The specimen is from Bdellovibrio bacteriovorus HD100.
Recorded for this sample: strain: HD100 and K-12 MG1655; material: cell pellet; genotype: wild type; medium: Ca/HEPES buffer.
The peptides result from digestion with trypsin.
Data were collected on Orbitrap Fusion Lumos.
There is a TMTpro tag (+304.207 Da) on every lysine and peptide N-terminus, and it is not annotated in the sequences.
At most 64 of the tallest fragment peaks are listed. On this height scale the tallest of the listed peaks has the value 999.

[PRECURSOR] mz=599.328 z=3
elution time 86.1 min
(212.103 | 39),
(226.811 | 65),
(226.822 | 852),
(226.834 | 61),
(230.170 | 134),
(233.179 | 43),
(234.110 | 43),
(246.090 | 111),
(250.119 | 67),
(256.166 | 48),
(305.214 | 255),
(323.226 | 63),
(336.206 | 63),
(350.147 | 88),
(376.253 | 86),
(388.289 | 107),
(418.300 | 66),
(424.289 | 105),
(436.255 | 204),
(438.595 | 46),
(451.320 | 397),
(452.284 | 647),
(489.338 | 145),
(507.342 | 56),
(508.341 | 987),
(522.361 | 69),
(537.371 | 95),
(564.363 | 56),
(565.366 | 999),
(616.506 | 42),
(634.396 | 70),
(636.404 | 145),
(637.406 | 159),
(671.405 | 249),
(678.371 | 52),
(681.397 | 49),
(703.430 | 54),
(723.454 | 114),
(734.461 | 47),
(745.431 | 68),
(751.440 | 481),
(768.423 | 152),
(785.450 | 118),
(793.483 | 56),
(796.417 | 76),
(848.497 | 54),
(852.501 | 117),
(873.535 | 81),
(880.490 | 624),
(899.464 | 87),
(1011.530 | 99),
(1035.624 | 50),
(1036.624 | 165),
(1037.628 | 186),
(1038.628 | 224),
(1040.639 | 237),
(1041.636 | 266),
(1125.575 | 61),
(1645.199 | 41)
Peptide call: FLWEMNYGK
Confidence: secure, 99%
Mods: only the fixed ones
Formula: C73[13C]14H128N14[15N]4O20S
Bonds covered: 8 of 8
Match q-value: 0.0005
Taxon: Bdellovibrio bacteriovorus
Order not shown by the fragments: none
Marked peaks: 565.366 (b2+), 508.341 (y2+), 452.284 (b1+), 880.490 (b4+), 751.440 (b3+), 451.320 (y1+), 305.214 (cleaved tag), 671.405 (y3+), 768.423 (y4-NH3+), 785.450 (y4+), 723.454 (a3+), 246.090 (int(MN)), 424.289 (a1+), 1011.530 (b5+), 537.371 (a2+), 899.464 (y5-NH3+), 336.206 (y3++), 1125.575 (b6+)